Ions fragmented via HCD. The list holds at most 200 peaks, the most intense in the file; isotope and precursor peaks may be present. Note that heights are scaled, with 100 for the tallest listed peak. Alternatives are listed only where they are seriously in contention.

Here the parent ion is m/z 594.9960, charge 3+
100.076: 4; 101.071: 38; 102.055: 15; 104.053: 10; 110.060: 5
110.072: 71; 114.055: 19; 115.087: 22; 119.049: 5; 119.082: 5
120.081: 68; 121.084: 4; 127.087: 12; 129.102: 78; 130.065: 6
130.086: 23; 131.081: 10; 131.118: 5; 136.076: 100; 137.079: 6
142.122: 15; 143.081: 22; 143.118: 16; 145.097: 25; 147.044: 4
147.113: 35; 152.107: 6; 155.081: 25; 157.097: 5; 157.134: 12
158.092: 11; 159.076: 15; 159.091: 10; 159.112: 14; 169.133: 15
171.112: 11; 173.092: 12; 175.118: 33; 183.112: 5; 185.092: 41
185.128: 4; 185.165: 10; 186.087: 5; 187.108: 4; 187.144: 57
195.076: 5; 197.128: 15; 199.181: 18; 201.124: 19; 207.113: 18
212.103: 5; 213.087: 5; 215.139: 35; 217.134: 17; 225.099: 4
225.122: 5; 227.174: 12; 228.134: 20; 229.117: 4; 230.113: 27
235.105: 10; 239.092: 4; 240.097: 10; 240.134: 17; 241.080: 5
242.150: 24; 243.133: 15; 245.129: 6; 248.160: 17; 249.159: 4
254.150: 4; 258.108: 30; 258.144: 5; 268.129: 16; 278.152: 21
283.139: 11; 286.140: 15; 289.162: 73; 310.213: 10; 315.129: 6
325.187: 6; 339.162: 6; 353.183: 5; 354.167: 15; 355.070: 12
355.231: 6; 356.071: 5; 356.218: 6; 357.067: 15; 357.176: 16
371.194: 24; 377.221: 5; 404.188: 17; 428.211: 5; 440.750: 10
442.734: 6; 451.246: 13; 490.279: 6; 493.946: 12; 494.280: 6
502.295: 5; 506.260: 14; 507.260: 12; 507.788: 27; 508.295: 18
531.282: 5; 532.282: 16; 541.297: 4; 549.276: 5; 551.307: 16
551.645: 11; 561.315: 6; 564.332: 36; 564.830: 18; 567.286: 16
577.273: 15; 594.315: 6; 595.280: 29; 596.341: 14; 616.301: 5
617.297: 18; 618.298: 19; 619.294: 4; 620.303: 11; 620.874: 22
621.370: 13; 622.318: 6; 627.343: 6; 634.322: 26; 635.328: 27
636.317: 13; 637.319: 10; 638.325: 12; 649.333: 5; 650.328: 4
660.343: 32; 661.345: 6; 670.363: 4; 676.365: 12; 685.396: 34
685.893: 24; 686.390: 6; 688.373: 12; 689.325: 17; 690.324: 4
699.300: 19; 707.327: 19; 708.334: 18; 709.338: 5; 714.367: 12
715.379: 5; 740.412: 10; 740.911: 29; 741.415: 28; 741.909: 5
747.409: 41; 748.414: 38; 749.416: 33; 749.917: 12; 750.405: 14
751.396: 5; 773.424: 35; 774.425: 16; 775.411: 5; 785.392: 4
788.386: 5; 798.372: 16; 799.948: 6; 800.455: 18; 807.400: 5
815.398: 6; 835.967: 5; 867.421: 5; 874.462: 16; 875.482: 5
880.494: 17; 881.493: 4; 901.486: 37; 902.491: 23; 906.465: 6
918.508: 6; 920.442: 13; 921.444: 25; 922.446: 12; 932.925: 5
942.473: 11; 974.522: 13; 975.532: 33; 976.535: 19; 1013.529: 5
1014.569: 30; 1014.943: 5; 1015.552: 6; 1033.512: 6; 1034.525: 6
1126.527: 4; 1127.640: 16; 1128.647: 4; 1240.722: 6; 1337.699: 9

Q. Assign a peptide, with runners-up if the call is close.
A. (ac)-AATQELLLQLQKDNR
Confidence: 99%
Also possible: none in contention

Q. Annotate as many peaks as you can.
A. imm(Q) (101.071), imm(E) (102.055), b1 (114.055), a2 (157.097), y1-NH3 (158.092), y1 (175.118), b2 (185.092), a3 (258.144), b3-H2O (268.129), b3 (286.140), y2 (289.162), QEL-H2O internal (353.183), LLQ internal (355.231), ELL internal (356.218), QEL internal (371.194), y3 (404.188), y7-NH3++ (442.734), y7++ (451.246), y8++ (507.788), y8++ iso1 (508.295), y4 (532.282), y9++ (564.332), y9++ iso1 (564.830), y10++ (620.874), y5 (660.343), y5 iso1 (661.345), y11++ (685.396), y11++ iso1 (685.893), y11++ iso2 (686.390), y12-H2O++ (740.412), y12-NH3++ (740.911), y12-NH3++ iso1 (741.415), b7-H2O (751.396), y6 (773.424), y6 iso1 (774.425), y13++ (799.948), y7 (901.486), y7 iso1 (902.491), y8 (1014.569), y9 (1127.640), y9 iso1 (1128.647)

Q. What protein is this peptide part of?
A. Transmembrane protein 191B (TMEM191B, P0C7N4), residues 49 to 63 (shared; other genes: 1).

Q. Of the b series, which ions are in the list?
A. b1, b2 and b3.

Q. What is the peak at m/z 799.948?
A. The signal at m/z 799.948 corresponds to y13++, namely the last 13 residues (TQELLLQLQKDNR), charge 2+.

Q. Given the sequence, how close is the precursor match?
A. Calculated m/z: 594.9951; error: +1.5 ppm.